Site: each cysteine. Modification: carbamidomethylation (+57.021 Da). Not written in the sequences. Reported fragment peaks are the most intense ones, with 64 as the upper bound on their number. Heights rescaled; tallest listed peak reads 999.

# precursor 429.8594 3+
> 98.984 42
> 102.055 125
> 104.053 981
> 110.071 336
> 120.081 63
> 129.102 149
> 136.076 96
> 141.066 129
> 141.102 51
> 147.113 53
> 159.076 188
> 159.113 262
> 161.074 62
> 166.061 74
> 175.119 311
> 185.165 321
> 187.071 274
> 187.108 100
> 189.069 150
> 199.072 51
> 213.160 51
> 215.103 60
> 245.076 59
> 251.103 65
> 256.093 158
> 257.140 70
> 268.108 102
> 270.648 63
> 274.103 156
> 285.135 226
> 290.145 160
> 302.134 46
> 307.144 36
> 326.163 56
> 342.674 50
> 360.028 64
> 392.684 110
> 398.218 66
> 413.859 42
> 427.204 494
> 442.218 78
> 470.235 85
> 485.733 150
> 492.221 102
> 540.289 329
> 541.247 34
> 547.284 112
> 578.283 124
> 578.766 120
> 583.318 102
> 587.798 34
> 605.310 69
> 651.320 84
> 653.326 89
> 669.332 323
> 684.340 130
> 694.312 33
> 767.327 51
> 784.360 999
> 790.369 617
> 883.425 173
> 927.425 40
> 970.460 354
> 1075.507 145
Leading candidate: MGESVDELHDR
Probability: 99%
Modifications: none | Molecular formula: C51H82N16O21S | Calculated monoisotopic mass: 1286.5561 Da | Precursor mass error: +0.2 ppm | Bonds covered: 10 of 10 | Protein's organism: Sordaria macrospora | Observed mass: 1286.556 Da
Peak labels: 175.119 [y1 +R] | 290.145 [y2 +D] | 427.204 [y3 +H] | 540.289 [y4 +L] | 270.648 [y4++] | 669.332 [y5 +E] | 784.360 [y6 +D] | 392.684 [y6++] | 883.425 [y7 +V] | 442.218 [y7++] | 970.460 [y8 +S] | 485.733 [y8++] | 578.766 [y10++ +GE] | 189.069 [b2 +MG] | 651.320 [y5-H2O] | 326.163 [y5-H2O++] | 767.327 [y6-NH3] | 541.247 [y9-H2O++] | 161.074 [a2] | 159.076 [GE-CO internal] | 159.113 [SV-CO internal] | 187.071 [GE internal] | 187.108 [SV internal] | 215.103 [VD internal] | 245.076 [DE internal] | 256.093 [GES-H2O internal] | 274.103 [GES internal] | 302.134 [SVD internal] | 102.055 [imm. E] | 104.053 [imm. M] | 110.071 [imm. H]

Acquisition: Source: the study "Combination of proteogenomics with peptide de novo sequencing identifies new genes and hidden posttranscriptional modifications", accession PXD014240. Taxonomy: Sordaria macrospora. The sample: strain: R19027 (wild type); genotype: wild type; genome: PRJNA391581; material: mycelium; time: 7 days; medium: BMM liquid medium; method: trypsin digestion, pH 8. Protein cleavage by trypsin.